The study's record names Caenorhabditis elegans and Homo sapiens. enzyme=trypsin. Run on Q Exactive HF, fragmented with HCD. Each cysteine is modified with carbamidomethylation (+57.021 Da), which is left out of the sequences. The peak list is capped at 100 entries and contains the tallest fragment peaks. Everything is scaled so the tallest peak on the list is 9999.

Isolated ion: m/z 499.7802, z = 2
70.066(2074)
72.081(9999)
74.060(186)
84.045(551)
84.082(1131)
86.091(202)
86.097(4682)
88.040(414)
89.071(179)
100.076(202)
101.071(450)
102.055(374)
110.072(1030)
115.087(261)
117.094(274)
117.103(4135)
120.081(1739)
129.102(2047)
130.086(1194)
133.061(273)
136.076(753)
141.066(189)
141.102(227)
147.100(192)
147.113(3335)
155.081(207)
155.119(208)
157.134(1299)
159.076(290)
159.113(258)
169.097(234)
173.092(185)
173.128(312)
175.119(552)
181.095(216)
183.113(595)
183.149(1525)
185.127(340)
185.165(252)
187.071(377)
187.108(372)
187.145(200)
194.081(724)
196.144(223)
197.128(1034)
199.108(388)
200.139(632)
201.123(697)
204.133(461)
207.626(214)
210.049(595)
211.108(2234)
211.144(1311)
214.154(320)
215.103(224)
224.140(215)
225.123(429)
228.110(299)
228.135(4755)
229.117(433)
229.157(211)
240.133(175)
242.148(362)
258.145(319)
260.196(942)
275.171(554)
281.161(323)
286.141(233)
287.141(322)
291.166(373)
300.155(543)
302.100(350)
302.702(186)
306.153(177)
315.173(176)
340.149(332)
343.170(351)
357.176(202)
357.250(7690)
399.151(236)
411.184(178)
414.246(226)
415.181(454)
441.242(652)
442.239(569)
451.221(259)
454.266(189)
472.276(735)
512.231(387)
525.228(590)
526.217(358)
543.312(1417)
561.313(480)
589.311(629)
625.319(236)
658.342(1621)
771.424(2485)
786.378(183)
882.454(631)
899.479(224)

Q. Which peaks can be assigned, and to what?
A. 70.07 [immonium P], 72.08 [immonium V], 84.05 [immonium Q-NH3], 84.08 [immonium K-NH3], 86.10 [immonium L/I], 88.04 [immonium D], 101.07 [immonium Q], 129.10 [y1-H2O], 130.09 [y1-NH3], 147.11 [y1], 159.08 [DA-CO internal], 183.15 [PL-CO internal], 187.07 [DA internal], 200.14 [a2], 201.12 [LD-CO internal], 211.11 [b2-NH3], 211.14 [PL internal], 214.15 [QL-CO internal], 228.14 [b2], 229.12 [LD internal], 242.15 [QL internal], 260.20 [y2], 300.16 [LDA internal], 302.10 [DAD internal], 357.18 [QLD internal], 357.25 [y3], 399.15 [DADP internal], 415.18 [LDAD internal], 441.24 [y8-H2O++], 454.27 [y4-H2O], 472.28 [y4], 543.31 [y5], 658.34 [y6], 771.42 [y7], 882.45 [y8-NH3], 899.48 [y8]

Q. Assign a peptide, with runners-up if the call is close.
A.
  VQLDADPLK (confident, 99%)
Likely interfering peptide: ARDVFPTCFEGAK/3 at m/z 499.91, with 275.17 [y3], 343.17 [b3], 442.24 [b4], 589.31 [b5]